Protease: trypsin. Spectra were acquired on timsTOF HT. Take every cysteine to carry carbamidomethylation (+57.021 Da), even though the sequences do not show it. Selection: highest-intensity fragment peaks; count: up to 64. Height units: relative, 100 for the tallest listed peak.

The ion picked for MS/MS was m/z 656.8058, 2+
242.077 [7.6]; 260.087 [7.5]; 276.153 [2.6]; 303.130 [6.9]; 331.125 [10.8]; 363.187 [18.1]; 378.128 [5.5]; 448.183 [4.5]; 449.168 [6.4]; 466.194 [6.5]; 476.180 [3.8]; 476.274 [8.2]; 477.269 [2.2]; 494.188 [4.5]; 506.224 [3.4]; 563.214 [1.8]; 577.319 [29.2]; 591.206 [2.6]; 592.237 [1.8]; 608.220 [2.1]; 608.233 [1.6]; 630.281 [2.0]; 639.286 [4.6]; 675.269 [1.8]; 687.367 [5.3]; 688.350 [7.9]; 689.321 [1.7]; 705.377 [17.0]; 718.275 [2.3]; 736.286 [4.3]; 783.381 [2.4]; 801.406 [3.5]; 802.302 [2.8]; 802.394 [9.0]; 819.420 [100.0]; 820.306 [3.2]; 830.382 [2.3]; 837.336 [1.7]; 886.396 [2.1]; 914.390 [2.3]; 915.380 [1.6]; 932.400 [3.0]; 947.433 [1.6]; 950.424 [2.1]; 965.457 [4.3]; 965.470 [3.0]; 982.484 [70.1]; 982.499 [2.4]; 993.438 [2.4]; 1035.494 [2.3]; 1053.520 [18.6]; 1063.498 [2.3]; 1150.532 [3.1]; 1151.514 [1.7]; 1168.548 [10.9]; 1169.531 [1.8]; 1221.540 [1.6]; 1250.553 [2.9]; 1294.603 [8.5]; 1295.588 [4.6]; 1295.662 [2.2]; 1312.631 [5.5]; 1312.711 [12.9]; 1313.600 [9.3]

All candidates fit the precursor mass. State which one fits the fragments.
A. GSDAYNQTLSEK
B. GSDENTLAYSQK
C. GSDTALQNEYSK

Option A, GSDAYNQTLSEK.

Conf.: very high, 99%
Matched peaks: y7+ at 819.420; y8+ at 982.484; y5+ at 577.319; y9+ at 1053.520; y3+ at 363.187; y6+ at 705.377; y10+ at 1168.548; b4+ at 331.125; y7-NH3+ at 802.394; y4+ at 476.274; y6-NH3+ at 688.350; b3-H2O+ at 242.077; b3+ at 260.087; a4+ at 303.130; a5+ at 466.194; y6-H2O+ at 687.367; b5+ at 494.188; b7+ at 736.286; y8-NH3+ at 965.457; b5-H2O+ at 476.180; y7-H2O+ at 801.406; b8-NH3+ at 820.306; y10-H2O+ at 1150.532; y2+ at 276.153; b6-NH3+ at 591.206; b7-H2O+ at 718.275; b9+ at 950.424; b8+ at 837.336; y10-NH3+ at 1151.514; b6+ at 608.233